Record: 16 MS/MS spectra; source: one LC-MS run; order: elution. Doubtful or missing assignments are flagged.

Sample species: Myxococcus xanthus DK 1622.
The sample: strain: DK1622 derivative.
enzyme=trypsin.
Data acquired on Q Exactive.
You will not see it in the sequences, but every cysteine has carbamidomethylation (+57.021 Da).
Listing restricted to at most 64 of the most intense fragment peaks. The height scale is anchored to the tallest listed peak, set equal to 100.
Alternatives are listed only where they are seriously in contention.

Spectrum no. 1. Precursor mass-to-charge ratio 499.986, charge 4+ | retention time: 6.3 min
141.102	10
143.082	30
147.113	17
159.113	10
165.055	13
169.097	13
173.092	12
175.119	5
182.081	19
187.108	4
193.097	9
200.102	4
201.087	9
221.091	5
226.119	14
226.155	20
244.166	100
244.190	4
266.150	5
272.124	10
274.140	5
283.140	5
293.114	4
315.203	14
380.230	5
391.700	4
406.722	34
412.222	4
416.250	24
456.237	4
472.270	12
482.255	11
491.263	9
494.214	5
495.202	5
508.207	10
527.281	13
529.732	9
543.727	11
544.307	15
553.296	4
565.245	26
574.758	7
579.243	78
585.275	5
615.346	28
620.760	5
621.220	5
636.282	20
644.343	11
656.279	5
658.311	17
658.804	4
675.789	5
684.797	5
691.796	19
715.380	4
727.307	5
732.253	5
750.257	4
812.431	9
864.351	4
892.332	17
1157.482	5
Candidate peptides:
#1 AAEADCHHPPAPQAQTAPK - 99%
Matched intensity: 61% | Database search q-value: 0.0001 | Measured neutral mass: 1995.915 Da | Stretches of unproven order: A4-H8, P12-Q13
Annotated peaks: 141.10 internal PA-CO, 143.08 b2, 147.11 y1, 169.10 internal PA, 173.09 internal TA, 200.10 internal QA, 201.09 internal AE, 226.12 internal PQ, 226.16 y2-H2O, 244.17 y2, 266.15 internal PPA, 272.12 b3, 315.20 y3, 412.22 y8-NH3++, 416.25 y4, 491.26 internal PPAPQ, 495.20 b9++, 527.28 y5-NH3, 543.73 b10++, 544.31 y5, 553.30 y11++, 579.24 b11++, 615.35 y6, 691.80 b13++, 727.31 b14++, 892.33 b8, 1157.48 b11

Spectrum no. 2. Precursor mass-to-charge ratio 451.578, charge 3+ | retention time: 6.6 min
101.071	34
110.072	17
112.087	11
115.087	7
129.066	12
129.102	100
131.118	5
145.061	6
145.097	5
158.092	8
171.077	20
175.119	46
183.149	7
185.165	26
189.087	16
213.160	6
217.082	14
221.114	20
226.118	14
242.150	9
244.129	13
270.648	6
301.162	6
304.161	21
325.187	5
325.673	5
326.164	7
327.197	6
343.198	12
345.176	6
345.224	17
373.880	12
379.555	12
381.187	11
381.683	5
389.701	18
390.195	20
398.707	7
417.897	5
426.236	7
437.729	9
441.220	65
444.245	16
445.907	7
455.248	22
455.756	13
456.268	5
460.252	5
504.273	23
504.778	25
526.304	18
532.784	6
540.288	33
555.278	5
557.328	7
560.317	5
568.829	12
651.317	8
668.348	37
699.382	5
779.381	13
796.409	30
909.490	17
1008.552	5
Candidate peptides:
#1 TDKVIQQVHER - 90%
Matched intensity: 66% | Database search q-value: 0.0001 | Measured neutral mass: 1351.712 Da | Stretches of unproven order: none
Annotated peaks: 101.07 imm. Q, 110.07 imm. H, 112.09 imm. R-NH3, 158.09 y1-NH3, 175.12 y1, 185.17 internal VI-CO, 189.09 a2, 213.16 internal VI, 217.08 b2, 221.11 y3++, 242.15 internal IQ, 244.13 internal DK, 270.65 y4++, 304.16 y2, 325.67 y5-H2O++, 326.16 y5-NH3++, 343.20 b6++, 345.18 b3, 379.56 y9+++, 389.70 y6-H2O++, 390.20 y6-NH3++, 398.71 y6++, 417.90 y10+++, 426.24 b4-H2O, 441.22 y3, 444.25 b4, 445.91 parent-NH3+++, 455.25 y7++, 504.78 y8++, 540.29 y4, 557.33 b5, 560.32 y9-NH3++, 568.83 y9++, 651.32 y5-NH3, 668.35 y5, 779.38 y6-NH3, 796.41 y6, 909.49 y7, 1008.55 y8

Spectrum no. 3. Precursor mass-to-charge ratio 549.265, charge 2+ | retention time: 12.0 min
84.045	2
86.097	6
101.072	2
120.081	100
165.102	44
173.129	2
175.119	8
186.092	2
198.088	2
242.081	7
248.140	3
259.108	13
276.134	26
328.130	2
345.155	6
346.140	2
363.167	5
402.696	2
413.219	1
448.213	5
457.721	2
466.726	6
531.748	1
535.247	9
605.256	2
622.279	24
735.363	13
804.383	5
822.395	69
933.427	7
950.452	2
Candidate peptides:
#1 FQSLSSGSER - 99%
Matched intensity: 83% | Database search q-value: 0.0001 | Measured neutral mass: 1096.515 Da | Stretches of unproven order: G7-E9
Annotated peaks: 84.05 imm. E-H2O, 86.10 imm. L/I, 101.07 imm. Q, 120.08 imm. F, 175.12 y1, 248.14 a2, 259.11 b2-NH3, 276.13 b2, 345.16 b3-H2O, 346.14 b3-NH3, 363.17 b3, 402.70 y8-H2O++, 448.21 y4, 466.73 y9-H2O++, 535.25 y5, 605.26 y6-NH3, 622.28 y6, 735.36 y7, 804.38 y8-H2O, 822.40 y8, 933.43 y9-NH3, 950.45 y9

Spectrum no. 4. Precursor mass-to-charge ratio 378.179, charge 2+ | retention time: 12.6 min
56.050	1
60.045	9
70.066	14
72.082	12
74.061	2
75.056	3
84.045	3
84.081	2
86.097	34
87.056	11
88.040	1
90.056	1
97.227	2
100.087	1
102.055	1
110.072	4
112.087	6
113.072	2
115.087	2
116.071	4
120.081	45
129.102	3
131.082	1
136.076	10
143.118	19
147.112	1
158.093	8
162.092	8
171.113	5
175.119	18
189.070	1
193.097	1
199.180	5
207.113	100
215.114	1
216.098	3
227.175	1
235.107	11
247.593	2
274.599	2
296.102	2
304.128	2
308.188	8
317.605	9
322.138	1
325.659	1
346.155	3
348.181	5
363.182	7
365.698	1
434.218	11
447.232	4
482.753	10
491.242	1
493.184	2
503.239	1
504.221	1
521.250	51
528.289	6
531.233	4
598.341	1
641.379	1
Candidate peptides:
#1 SFSAGMR - 98%
Matched intensity: 57% | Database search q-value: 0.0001 | Measured neutral mass: 754.343 Da | Stretches of unproven order: S1-F2, G5-M6
Annotated peaks: 60.05 a1, 112.09 imm. R-NH3, 120.08 imm. F, 158.09 y1-NH3, 175.12 y1, 189.07 internal GM, 207.11 a2, 216.10 internal SAG, 235.11 b2, 304.13 b3-H2O, 322.14 b3, 325.66 y6-H2O++, 346.16 y3-NH3, 363.18 y3, 434.22 y4, 503.24 y5-H2O, 504.22 y5-NH3, 521.25 y5

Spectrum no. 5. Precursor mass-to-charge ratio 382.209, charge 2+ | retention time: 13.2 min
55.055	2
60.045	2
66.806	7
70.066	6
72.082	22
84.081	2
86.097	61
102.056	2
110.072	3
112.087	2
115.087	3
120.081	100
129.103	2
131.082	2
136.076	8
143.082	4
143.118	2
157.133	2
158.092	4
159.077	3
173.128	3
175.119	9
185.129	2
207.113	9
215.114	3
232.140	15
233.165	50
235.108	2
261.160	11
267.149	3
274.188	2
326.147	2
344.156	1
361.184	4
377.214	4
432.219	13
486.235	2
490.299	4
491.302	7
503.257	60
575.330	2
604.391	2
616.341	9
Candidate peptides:
#1 FLAAEGR - 99%
Matched intensity: 78% | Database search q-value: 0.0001 | Measured neutral mass: 762.403 Da | Stretches of unproven order: none
Annotated peaks: 86.10 imm. L/I, 102.06 imm. E, 112.09 imm. R-NH3, 115.09 internal AA-CO, 120.08 imm. F, 143.08 internal AA, 157.13 internal LA-CO, 158.09 y1-NH3, 175.12 y1, 185.13 internal LA, 215.11 y2-NH3, 232.14 y2, 233.17 a2, 261.16 b2, 344.16 y3-NH3, 361.18 y3, 432.22 y4, 486.24 y5-NH3, 503.26 y5, 616.34 y6

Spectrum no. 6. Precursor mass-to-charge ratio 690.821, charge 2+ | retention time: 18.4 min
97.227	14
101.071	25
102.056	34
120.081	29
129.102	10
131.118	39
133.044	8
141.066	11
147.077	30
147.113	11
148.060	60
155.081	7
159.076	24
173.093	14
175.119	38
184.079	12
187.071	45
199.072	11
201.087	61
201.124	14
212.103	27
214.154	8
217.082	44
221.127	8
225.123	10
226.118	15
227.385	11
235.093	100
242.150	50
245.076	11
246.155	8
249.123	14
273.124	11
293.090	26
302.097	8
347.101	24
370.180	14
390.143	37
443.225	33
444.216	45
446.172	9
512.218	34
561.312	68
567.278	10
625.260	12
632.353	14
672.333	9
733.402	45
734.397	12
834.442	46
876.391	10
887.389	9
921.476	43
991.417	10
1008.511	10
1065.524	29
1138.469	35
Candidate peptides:
#1 ADEGSSTTAPFAAR - 99%
Matched intensity: 31% | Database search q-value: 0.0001 | Measured neutral mass: 1379.627 Da | Stretches of unproven order: A1-D2, P10-A12
Annotated peaks: 102.06 imm. E, 120.08 imm. F, 159.08 a2, 175.12 y1, 187.07 b2, 246.16 y2, 302.10 internal DEG, 561.31 y5, 632.35 y6, 733.40 y7, 834.44 y8, 921.48 y9, 1008.51 y10, 1065.52 y11

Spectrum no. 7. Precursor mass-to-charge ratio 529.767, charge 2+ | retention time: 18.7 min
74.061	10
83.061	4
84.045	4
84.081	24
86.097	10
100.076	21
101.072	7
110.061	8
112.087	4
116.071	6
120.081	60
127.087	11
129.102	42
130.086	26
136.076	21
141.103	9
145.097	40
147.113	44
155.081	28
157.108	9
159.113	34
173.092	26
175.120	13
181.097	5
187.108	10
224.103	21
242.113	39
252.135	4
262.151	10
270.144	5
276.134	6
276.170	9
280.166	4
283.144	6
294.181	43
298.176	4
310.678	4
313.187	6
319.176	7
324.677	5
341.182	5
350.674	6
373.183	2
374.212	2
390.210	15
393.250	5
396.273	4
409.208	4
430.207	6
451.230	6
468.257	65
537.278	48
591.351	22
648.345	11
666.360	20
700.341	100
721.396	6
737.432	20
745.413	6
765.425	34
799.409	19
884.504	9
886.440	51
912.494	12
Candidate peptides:
#1 ATSVYFQSR - 99%
Matched intensity: 50% | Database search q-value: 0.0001 | Measured neutral mass: 1057.519 Da | Stretches of unproven order: A1-T2
Annotated peaks: 74.06 imm. T, 84.05 imm. Q-NH3, 101.07 imm. Q, 112.09 imm. R-NH3, 120.08 imm. F, 136.08 imm. Y, 145.10 a2, 155.08 b2-H2O, 157.11 y1-H2O, 159.11 internal SV-CO, 173.09 b2, 175.12 y1, 187.11 internal SV, 242.11 b3-H2O, 262.15 y2, 276.13 internal FQ, 341.18 b4-H2O, 350.67 y5++, 373.18 y3-NH3, 390.21 y3, 537.28 y4, 700.34 y5, 799.41 y6, 886.44 y7

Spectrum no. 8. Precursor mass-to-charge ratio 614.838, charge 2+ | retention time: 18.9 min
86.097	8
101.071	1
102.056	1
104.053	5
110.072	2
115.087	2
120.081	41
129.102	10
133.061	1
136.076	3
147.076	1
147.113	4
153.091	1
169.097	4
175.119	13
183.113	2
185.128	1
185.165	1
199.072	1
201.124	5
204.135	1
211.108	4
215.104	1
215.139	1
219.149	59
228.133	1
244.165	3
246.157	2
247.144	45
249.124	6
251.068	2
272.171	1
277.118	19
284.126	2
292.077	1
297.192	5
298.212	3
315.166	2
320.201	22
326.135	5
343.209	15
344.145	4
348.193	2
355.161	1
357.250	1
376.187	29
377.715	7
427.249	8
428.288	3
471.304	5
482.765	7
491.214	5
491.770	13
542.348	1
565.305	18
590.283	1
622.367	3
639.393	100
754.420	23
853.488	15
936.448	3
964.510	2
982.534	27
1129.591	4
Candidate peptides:
#1 VFEVDPAKPAR - 99%
Matched intensity: 86% | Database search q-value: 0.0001 | Measured neutral mass: 1227.661 Da | Stretches of unproven order: P6-A7
Annotated peaks: 102.06 imm. E, 120.08 imm. F, 169.10 internal PA, 175.12 y1, 215.10 internal VD, 219.15 a2, 246.16 y2, 247.14 b2, 249.12 internal FE-CO, 277.12 internal FE, 284.13 internal DPA, 297.19 internal PAK, 320.20 y6++, 326.14 internal EVD-H2O, 343.21 y3, 344.15 internal EVD, 348.19 a3, 376.19 b3, 377.72 y7++, 427.25 y8++, 471.30 y4, 482.77 y9-H2O++, 491.21 internal FEVD, 491.77 y9++, 565.31 y10++, 590.28 b5, 622.37 y6-NH3, 639.39 y6, 754.42 y7, 853.49 y8, 982.53 y9, 1129.59 y10

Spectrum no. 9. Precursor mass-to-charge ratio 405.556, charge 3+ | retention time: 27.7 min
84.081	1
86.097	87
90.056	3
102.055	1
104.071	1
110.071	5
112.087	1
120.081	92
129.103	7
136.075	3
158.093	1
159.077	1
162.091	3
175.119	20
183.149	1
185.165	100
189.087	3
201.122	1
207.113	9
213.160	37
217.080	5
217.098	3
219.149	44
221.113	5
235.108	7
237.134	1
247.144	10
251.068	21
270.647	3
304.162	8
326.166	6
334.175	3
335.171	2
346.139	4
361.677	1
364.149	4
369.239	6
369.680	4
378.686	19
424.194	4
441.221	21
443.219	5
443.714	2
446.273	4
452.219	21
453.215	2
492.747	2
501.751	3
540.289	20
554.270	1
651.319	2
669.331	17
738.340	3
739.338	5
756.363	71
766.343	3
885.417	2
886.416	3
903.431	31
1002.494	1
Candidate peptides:
#1 VLVFSEVHER - 99%
Matched intensity: 91% | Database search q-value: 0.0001 | Measured neutral mass: 1213.646 Da | Stretches of unproven order: V1-L2
Annotated peaks: 86.10 imm. L/I, 102.06 imm. E, 110.07 imm. H, 112.09 imm. R-NH3, 120.08 imm. F, 158.09 y1-NH3, 175.12 y1, 185.17 a2, 189.09 internal SE-CO, 207.11 internal FS-CO, 213.16 b2, 217.08 internal SE, 217.10 internal FS-H2O, 219.15 internal VF-CO, 221.11 y3++, 235.11 internal FS, 237.13 internal VH, 247.14 internal VF, 270.65 y4++, 304.16 y2, 326.17 y5-H2O++, 334.18 internal VFS, 335.17 y5++, 346.14 internal FSE-H2O, 364.15 internal FSE, 369.68 y6-H2O++, 378.69 y6++, 424.19 y3-NH3, 441.22 y3, 443.22 y7-H2O++, 452.22 y7++, 492.75 y8-H2O++, 501.75 y8++, 540.29 y4, 651.32 y5-H2O, 669.33 y5, 739.34 y6-NH3, 756.36 y6, 885.42 y7-H2O, 903.43 y7, 1002.49 y8

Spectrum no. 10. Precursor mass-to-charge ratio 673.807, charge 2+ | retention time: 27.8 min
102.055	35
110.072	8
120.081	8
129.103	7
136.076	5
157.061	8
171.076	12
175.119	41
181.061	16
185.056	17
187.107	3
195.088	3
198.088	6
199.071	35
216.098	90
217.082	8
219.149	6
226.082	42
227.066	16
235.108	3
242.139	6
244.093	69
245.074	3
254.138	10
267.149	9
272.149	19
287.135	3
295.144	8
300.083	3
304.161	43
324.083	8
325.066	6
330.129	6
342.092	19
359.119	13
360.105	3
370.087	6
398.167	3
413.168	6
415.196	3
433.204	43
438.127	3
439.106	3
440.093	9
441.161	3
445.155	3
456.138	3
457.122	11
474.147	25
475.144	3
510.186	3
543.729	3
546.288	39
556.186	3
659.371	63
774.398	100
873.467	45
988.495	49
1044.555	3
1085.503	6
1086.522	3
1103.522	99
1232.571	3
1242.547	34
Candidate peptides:
#1 NEDDVDLIEER - 99%
Matched intensity: 75% | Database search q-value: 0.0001 | Measured neutral mass: 1345.599 Da | Stretches of unproven order: none
Annotated peaks: 102.06 imm. E, 175.12 y1, 216.10 a2, 217.08 internal ED-CO, 226.08 b2-H2O, 227.07 b2-NH3, 244.09 b2, 245.07 internal ED, 287.14 y2-NH3, 304.16 y2, 330.13 internal DDV, 342.09 b3-NH3, 359.12 b3, 360.11 internal EDD, 415.20 y3-H2O, 433.20 y3, 445.16 internal DDVD, 456.14 b4-H2O, 457.12 b4-NH3, 474.15 b4, 546.29 y4, 556.19 b5-NH3, 659.37 y5, 774.40 y6, 873.47 y7, 988.50 y8, 1085.50 y9-H2O, 1103.52 y9, 1232.57 y10

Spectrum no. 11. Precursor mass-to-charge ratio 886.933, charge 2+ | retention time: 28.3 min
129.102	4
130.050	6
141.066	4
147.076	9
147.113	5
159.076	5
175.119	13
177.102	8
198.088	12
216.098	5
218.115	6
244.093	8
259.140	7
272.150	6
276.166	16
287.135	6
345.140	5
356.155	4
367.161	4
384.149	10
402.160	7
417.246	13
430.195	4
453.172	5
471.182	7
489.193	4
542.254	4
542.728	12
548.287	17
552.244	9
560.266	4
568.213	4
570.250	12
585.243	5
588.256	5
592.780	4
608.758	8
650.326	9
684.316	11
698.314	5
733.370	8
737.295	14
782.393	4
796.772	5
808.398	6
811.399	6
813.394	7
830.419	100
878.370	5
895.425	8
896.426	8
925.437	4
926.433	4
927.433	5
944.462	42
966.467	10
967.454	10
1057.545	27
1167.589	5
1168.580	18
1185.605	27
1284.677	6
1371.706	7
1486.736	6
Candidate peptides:
#1 GTGADSVQLNPGQMGNVK - 99%
Matched intensity: 65% | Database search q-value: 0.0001 | Measured neutral mass: 1771.851 Da | Stretches of unproven order: G1-T2, G12-Q13, G15-V17
Annotated peaks: 129.10 y1-H2O, 141.07 b2-H2O, 147.11 y1, 159.08 b2, 198.09 b3-H2O, 216.10 b3, 244.09 internal GAD, 259.14 a4, 287.14 b4, 345.14 internal TGAD, 384.15 b5-H2O, 402.16 b5, 417.25 y4, 430.20 internal DSVQ, 471.18 b6-H2O, 489.19 b6, 548.29 y5, 570.25 b7-H2O, 585.24 internal PGQMGN, 698.31 b8-H2O, 733.37 y7, 811.40 b9-H2O, 813.39 y8-NH3, 830.42 y8, 925.44 b10-H2O, 926.43 b10-H2O iso1, 927.43 y9-NH3, 944.46 y9, 1057.55 y10, 1168.58 y11-NH3, 1185.61 y11, 1284.68 y12, 1371.71 y13, 1486.74 y14

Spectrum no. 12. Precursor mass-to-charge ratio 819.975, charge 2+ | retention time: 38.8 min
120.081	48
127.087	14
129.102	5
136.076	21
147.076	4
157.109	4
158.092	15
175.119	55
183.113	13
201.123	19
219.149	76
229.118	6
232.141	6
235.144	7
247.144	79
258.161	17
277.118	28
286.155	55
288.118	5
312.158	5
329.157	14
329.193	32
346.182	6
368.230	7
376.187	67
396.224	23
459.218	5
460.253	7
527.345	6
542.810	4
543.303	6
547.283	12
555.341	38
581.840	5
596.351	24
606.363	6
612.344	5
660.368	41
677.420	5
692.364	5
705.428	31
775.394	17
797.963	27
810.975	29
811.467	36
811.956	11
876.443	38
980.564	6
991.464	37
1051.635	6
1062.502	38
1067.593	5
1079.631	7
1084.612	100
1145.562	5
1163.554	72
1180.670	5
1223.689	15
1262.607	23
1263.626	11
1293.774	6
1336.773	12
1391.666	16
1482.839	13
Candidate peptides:
#1 VWIRPGTGLVTINGR - 99%
Matched intensity: 34% | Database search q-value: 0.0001 | Measured neutral mass: 1637.935 Da | Stretches of unproven order: V1-W2, I3-R4, P5-L9
Annotated peaks: 157.11 y1-H2O, 158.09 y1-NH3, 175.12 y1, 232.14 y2, 258.16 a2, 286.16 b2, 329.16 y3-NH3, 346.18 y3, 527.35 a4, 542.81 y11++, 555.34 b4, 581.84 b11-H2O++, 612.34 y12-NH3++, 810.98 parent-H2O++, 811.47 parent-NH3++, 980.56 b9, 1051.64 a10, 1067.59 y11-NH3, 1079.63 b10, 1084.61 y11, 1180.67 b11, 1223.69 y12-NH3, 1293.77 b12, 1336.77 y13-NH3
Apparently also in the isolation window: VFEVTADTDLSGVER (2+), giving 247.14 b2, 376.19 b3, 460.25 y4, 547.28 y5, 660.37 y6, 775.39 y7, 876.44 y8, 991.46 y9, 1062.50 y10, 1163.55 y11, 1391.67 y13

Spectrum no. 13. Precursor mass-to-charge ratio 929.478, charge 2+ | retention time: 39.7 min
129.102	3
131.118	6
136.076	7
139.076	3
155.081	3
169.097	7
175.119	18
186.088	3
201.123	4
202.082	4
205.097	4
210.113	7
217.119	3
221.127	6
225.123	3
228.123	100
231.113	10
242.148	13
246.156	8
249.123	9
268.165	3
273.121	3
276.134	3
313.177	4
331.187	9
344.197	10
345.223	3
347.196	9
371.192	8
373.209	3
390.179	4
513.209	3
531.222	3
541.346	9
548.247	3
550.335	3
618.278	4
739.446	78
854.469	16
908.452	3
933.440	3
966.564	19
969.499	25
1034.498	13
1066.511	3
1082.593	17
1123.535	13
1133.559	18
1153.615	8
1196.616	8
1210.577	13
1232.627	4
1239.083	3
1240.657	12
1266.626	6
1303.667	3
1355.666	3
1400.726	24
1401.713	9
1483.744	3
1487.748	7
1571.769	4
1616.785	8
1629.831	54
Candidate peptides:
#1 LQESPAVVTAMNAEEIR - 90%
Matched intensity: 18% | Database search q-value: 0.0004 | Measured neutral mass: 1856.941 Da | Stretches of unproven order: L1-Q2, A10-I16
Annotated peaks: 175.12 y1, 225.12 b2-NH3, 242.15 b2, 371.19 b3, 933.44 y8, 1034.50 y9, 1133.56 y10, 1232.63 y11, 1303.67 y12, 1400.73 y13, 1487.75 y14, 1616.79 y15

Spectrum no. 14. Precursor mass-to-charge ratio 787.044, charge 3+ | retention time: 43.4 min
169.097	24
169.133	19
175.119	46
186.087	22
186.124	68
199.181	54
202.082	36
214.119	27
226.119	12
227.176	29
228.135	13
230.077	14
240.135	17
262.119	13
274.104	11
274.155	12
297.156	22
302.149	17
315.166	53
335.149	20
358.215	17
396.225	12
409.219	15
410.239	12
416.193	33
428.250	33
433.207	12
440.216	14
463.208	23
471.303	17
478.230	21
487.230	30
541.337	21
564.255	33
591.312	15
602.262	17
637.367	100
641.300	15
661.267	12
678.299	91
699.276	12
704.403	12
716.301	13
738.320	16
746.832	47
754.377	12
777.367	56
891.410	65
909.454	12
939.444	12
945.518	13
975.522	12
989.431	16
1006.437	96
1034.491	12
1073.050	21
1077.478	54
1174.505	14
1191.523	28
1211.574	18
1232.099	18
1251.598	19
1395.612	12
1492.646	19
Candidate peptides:
#1 IISNIYYPGFNADNVNTQCR - 99%
Matched intensity: 71% | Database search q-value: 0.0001 | Measured neutral mass: 2358.110 Da | Stretches of unproven order: S3-N4, G9-F10
Annotated peaks: 175.12 y1, 186.09 internal NA, 186.12 internal NV-CO, 199.18 a2, 202.08 internal SN, 214.12 internal NV, 227.18 b2, 228.14 internal NI, 230.08 internal DN, 262.12 internal FN, 297.16 internal ISN-H2O, 302.15 internal PGF, 315.17 internal ISN, 335.15 y2, 410.24 b4-H2O, 416.19 internal PGFN, 428.25 b4, 440.22 internal IYY, 463.21 y3, 478.23 internal SNIY, 487.23 internal PGFNA, 541.34 b5, 564.26 y4, 602.26 internal PGFNAD, 661.27 y5-NH3, 678.30 y5, 704.40 b6, 738.32 y13-NH3++, 746.83 y13++, 777.37 y6, 891.41 y7, 1006.44 y8, 1077.48 y9, 1174.51 y10-NH3, 1191.52 y10, 1395.61 y12, 1492.65 y13

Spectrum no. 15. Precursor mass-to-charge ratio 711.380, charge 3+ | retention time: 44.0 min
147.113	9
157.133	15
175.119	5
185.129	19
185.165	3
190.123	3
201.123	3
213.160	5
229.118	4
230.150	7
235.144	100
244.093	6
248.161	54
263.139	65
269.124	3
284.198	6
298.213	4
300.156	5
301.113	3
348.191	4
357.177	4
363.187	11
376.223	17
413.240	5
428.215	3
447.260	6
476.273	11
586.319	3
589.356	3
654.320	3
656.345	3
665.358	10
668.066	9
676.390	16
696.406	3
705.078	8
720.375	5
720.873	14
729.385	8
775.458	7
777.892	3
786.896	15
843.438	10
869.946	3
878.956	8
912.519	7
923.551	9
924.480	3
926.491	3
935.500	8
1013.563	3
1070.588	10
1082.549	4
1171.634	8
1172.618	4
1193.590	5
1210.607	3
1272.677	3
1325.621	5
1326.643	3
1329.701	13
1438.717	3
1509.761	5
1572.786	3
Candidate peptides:
#1 YVLALDQGTTGTHVSILDTK - 99%
Matched intensity: 86% | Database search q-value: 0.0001 | Measured neutral mass: 2131.118 Da | Stretches of unproven order: Y1-V2
Annotated peaks: 147.11 y1, 157.13 internal LA-CO, 185.13 internal LA, 185.17 internal VL-CO, 201.12 internal SI, 213.16 internal VL, 229.12 internal LD, 230.15 y2-H2O, 235.14 a2, 244.09 internal DQ, 248.16 y2, 263.14 b2, 284.20 internal VLA, 298.21 internal LAL, 300.16 internal ALD, 301.11 internal DQG, 357.18 internal LDQ, 363.19 y3, 376.22 b3, 413.24 internal LALD, 428.22 internal ALDQ, 447.26 b4, 476.27 y4, 586.32 y11++, 589.36 y5, 656.35 y13-H2O++, 665.36 y13++, 676.39 y6, 720.87 y14-NH3++, 729.39 y14++, 775.46 y7, 777.89 y15-H2O++, 786.90 y15++, 843.44 y16++, 869.95 y17-H2O++, 878.96 y17++, 912.52 y8, 926.49 y18-H2O++, 935.50 y18++, 1013.56 y9, 1070.59 y10, 1171.63 y11, 1272.68 y12, 1329.70 y13, 1572.79 y15

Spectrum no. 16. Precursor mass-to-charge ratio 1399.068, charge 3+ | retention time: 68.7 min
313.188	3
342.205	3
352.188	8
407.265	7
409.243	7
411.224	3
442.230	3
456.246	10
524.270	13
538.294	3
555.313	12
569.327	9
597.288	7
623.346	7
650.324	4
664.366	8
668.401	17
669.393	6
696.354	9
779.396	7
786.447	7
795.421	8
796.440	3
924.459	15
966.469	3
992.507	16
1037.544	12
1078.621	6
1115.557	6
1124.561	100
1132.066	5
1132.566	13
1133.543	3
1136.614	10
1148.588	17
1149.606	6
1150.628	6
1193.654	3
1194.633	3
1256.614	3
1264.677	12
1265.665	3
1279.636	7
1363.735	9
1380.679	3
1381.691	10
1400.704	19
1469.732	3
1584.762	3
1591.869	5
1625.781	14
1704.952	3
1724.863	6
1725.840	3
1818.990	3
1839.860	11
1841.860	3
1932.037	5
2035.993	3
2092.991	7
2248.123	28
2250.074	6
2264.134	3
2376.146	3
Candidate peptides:
#1 VNVELLPEALGEVVEIVGAP[Oxidation]PTIDVGSTTMGVNVDQEFIK - 50%
#2 VNVELLPEALGEVVEIVGAPP[Oxidation]TIDVGSTTMGVNVDQEFIK - 50%
Positional isomers that this scan does not fully resolve.
Measured neutral mass: 4194.182 Da
Annotated peaks for the leading candidate: 313.19 b3, 342.21 internal VEL, 407.27 y3, 411.22 internal LPEA, 442.23 b4, 456.25 internal NVEL, 538.29 b5-NH3, 555.31 b5, 597.29 internal PEALGE, 664.37 y5, 668.40 b6, 779.40 y6, 992.51 y8, 1078.62 b10, 1132.57 y21++, 1148.59 y10, 1264.68 b12, 1279.64 y11, 1363.74 b13, 1380.68 y12, 1591.87 b15, 1625.78 y15, 1704.95 b16, 1724.86 y16, 1839.86 y17, 1932.04 b19, 2035.99 y19-H2O, 2264.13 y21